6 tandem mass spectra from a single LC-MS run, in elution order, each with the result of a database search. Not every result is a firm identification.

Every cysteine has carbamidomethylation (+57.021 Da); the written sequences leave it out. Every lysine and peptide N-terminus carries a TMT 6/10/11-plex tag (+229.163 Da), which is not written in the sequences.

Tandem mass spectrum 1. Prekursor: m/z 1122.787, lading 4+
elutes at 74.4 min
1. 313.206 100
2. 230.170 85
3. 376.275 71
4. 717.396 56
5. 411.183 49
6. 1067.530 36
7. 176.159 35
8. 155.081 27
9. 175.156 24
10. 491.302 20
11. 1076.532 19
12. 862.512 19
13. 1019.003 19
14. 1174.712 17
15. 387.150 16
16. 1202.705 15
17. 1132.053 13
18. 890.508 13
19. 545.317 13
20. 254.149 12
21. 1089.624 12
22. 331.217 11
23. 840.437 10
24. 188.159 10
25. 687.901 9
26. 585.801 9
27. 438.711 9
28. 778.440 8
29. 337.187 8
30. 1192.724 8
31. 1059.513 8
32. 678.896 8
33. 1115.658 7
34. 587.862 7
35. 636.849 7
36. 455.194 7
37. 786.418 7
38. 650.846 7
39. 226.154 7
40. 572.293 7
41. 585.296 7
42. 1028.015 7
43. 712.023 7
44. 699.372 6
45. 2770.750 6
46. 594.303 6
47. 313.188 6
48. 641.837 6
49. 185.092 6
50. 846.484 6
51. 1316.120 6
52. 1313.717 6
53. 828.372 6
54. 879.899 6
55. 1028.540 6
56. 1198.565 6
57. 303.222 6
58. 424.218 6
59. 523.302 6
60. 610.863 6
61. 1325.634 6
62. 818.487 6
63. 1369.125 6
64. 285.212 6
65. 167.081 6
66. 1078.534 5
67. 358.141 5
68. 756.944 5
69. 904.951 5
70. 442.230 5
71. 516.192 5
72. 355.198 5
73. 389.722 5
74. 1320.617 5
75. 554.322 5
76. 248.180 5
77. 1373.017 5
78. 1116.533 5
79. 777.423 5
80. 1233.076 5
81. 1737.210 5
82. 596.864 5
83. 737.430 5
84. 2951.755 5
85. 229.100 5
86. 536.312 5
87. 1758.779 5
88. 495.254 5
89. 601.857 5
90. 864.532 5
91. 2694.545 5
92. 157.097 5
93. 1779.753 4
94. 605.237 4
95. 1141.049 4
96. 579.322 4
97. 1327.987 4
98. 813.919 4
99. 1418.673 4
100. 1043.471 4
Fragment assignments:
  376.275 y1
  491.302 y2
  717.396 y4
  411.183 b1
  438.711 b5^2
  495.254 b6^2
  594.303 b8^2
  650.846 b9^2
  699.372 b10^2
  777.423 b12^2
  786.418 y5-H3PO4
  840.437 y13-H3PO4^2
  904.951 y14-H3PO4^2
  1019.003 y16-H3PO4^2
  1067.530 y17-H3PO4^2
  1132.053 y18-H3PO4^2
  1233.076 y20-H3PO4^2
  778.440 b5-H3PO4
  389.722 b5-H3PO4^2
  1089.624 b8-H3PO4
  545.317 b8-H3PO4^2
  585.296 b8-H2O^2
  1202.705 b9-H3PO4
  601.857 b9-H3PO4^2
  641.837 b9-H2O^2
  678.896 b11-H3PO4^2
  254.149 int PGV
  355.198 int PGVT
  358.141 int PME
  387.150 int PSSD
  442.230 int PGVTS
  455.194 int EPPM
  516.192 int PSSDE
  579.322 int PPRDL
  230.170 whole tag
  585.801 b8-H2O^2 M+1
Peptide: T(+79.97)PPRDLPTIPGVTSPSSDEPPMEASQSHLRNS(+79.97)PEDK [0.80]; alternatively T(+79.97)PPRDLPTIPGVTSPSSDEPPMEASQS(+79.97)HLRNSPEDK [0.10]; alternatively T(+79.97)PPRDLPTIPGVTSPSSDEPPMEAS(+79.97)QSHLRNSPEDK [0.05]
The fragments leave the site open.

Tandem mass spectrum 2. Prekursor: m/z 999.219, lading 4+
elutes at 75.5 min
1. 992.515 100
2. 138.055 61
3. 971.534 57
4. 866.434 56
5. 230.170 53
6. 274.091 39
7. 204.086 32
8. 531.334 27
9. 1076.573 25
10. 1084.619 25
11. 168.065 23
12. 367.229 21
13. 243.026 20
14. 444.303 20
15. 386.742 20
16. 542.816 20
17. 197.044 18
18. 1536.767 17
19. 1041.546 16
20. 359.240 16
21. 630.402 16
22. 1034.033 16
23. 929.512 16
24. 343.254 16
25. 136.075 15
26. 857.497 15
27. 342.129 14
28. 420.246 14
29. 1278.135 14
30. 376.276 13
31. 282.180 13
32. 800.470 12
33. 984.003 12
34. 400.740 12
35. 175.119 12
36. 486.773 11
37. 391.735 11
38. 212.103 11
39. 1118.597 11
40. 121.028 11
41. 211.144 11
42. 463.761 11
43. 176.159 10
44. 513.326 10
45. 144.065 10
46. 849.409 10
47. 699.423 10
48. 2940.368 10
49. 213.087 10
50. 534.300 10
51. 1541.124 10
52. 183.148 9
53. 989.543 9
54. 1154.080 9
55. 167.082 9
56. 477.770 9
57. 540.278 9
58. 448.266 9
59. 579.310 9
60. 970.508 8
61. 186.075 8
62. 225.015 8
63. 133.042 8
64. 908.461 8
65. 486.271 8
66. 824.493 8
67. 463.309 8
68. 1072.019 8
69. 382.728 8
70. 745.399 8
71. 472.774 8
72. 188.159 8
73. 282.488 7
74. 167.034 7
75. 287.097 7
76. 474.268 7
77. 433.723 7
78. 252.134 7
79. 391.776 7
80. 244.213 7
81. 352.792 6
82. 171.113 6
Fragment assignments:
  175.119 y1
  540.278 y4
  866.434 y7
  433.723 y7^2
  1076.573 y9
  1536.767 y13
  992.515 y17^2
  343.254 b1
  444.303 b2
  531.334 b3
  630.402 b4
  849.409 y7-NH3
  984.003 y17-NH3^2
  1034.033 y18-H3PO4^2
  513.326 b3-H2O
  699.423 b5-H3PO4
  800.470 b6-H3PO4
  857.497 b7-H3PO4
  971.534 b8-H3PO4
  1084.619 b9-H3PO4
  448.266 int PPPR
  133.042 imm. C(cam)
  136.075 imm. Y
  230.170 whole tag
Peptide: ITSVS(+79.97)TGNLCTEEQT(+79.97)PPPRPEAYPIPTQTYTR [0.70]; alternatively ITSVST(+79.97)GNLCTEEQT(+79.97)PPPRPEAYPIPTQTYTR [0.25]
The fragments leave the site open.

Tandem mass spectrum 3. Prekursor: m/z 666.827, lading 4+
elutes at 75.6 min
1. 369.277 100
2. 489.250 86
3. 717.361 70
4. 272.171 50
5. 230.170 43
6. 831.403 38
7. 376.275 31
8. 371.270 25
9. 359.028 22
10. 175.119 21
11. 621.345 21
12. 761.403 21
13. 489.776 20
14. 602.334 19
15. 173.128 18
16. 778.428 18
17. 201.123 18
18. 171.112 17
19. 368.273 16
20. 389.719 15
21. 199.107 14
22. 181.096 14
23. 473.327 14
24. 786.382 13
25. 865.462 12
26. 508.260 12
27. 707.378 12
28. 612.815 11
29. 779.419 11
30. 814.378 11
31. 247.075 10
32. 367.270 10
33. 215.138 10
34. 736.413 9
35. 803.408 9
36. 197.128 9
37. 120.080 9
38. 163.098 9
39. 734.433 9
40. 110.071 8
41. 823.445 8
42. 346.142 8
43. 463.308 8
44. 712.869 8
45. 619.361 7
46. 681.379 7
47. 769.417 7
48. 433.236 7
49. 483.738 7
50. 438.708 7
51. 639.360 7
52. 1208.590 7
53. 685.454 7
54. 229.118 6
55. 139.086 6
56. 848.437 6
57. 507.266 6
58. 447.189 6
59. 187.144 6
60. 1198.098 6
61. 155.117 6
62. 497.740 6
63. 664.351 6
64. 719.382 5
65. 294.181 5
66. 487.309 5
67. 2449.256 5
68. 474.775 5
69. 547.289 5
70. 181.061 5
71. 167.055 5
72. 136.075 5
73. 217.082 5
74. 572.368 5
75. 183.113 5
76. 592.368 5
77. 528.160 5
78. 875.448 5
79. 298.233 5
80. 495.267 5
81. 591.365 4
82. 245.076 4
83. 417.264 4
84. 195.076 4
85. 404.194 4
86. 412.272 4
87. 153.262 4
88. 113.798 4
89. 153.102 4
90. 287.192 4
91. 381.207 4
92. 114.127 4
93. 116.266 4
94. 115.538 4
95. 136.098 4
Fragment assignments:
  175.119 y1
  272.171 y2
  438.708 y7^2
  287.192 b1
  489.250 b3
  602.334 b4
  717.361 b5
  831.403 b6
  681.379 y6-H3PO4
  778.428 y7-H3PO4
  389.719 y7-H3PO4^2
  865.462 y8-H3PO4
  433.236 y8-H3PO4^2
  489.776 y9-H3PO4^2
  547.289 y10-H3PO4^2
  612.815 y11-H3PO4^2
  712.869 y13-H3PO4^2
  769.417 y14-H3PO4^2
  814.378 b6-NH3
  803.408 a6
  346.142 int VMD
  447.189 int TVMD
  230.170 whole tag
Peptide: GSDIDNPTLTVMDISPPSRS(+79.97)PR [0.90]; alternatively GSDIDNPTLTVMDISPPS(+79.97)RSPR [0.10]
The fragments leave the site open.
Molecular formula: C106[13C]4H184N30[15N]O41PS | Matched intensity: 41%

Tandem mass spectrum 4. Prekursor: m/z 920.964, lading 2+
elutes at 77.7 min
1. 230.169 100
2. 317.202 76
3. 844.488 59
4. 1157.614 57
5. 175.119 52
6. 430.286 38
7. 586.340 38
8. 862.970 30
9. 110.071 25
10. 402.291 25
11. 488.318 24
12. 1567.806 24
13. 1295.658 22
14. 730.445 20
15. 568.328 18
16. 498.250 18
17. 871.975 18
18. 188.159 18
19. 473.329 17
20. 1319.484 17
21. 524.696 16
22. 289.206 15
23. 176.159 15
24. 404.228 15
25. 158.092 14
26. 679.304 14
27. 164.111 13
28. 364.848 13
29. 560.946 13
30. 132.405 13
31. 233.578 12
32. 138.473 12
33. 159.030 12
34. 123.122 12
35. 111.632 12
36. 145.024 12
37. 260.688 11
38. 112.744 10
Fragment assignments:
  175.119 y1
  488.318 y4
  730.445 y6
  844.488 y7
  1157.614 y10
  317.202 b1
  430.286 b2
  158.092 y1-NH3
  586.340 b4-H3PO4
  289.206 a1
  402.291 a2
  871.975 prec-H3PO4^2
  230.169 whole tag
Peptide: SLSS(+79.97)PTDNLELSLR [0.95]
Molecular formula: C72[13C]4H131N19[15N]O30P | Matched intensity: 58%

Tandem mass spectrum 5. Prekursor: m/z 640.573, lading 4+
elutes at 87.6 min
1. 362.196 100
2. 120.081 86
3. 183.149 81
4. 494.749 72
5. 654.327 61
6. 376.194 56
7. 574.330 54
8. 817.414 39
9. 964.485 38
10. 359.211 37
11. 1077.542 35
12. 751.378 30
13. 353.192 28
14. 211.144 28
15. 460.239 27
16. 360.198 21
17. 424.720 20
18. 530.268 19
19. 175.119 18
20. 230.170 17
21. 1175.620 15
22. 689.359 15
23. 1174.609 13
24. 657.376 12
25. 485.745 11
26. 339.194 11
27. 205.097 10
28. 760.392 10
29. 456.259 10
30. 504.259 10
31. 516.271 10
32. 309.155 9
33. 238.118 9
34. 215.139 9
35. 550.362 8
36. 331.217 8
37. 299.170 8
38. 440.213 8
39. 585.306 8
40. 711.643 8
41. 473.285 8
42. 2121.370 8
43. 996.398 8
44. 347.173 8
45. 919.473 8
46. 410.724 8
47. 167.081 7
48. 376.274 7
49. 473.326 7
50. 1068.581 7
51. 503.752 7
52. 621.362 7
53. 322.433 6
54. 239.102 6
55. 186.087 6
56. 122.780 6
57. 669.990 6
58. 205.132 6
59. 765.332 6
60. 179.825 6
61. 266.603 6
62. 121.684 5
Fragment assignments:
  175.119 y1
  360.198 y3
  473.285 y4
  574.330 y5
  689.359 y6
  760.392 y7
  817.414 y8
  964.485 y9
  1174.609 y11
  359.211 b1
  456.259 b2
  585.306 b3
  654.327 b4-H3PO4
  751.378 b5-H3PO4
  919.473 b7-H3PO4
  1077.542 b9-H3PO4
  331.217 a1
  183.149 int PI-CO
  186.087 int GQ
  205.097 int FG
  211.144 int PI
  215.139 int TI
  299.170 int IGQ
  120.081 imm. F
  230.170 whole tag
  1175.620 y11 M+1
Peptide: EPES(+79.97)PPASAPIPLFGADTIGQR [0.99]
Molecular formula: C108[13C]4H177N27[15N]O38P | Matched intensity: 55%

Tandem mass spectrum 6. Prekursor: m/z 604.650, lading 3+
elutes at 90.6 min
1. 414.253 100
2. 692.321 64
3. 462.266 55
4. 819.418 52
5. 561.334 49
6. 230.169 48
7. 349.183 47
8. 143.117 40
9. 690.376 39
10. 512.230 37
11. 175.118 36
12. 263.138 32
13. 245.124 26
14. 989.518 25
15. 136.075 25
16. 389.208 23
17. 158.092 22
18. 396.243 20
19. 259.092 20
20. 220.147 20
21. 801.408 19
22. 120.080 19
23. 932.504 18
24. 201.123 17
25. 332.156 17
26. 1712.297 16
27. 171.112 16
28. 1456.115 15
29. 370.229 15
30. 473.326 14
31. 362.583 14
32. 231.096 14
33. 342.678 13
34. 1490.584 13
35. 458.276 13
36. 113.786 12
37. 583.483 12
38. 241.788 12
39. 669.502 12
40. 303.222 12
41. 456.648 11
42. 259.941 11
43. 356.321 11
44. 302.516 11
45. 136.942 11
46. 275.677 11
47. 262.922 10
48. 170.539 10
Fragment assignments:
  175.118 y1
  349.183 y3
  462.266 y4
  561.334 y5
  690.376 y6
  819.418 y7
  932.504 y8
  989.518 y9
  512.230 b2
  158.092 y1-NH3
  245.124 y2-NH3
  332.156 y3-NH3
  801.408 y7-H2O
  414.253 b2-H3PO4
  692.321 b4-H2O
  303.222 a1
  143.117 int LG-CO
  171.112 int LG
  201.123 int LS
  231.096 int EE-CO
  259.092 int EE
  230.169 whole tag
Peptide: TT(+79.97)PTLGLEEVLSSR [0.70]; alternatively T(+79.97)TPTLGLEEVLSSR [0.30]
The fragments leave the site open.

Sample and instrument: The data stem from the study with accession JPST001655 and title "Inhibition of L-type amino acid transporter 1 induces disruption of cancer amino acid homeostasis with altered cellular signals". Taxon: Homo sapiens. The protease here was trypsin. Recorded on Q Exactive.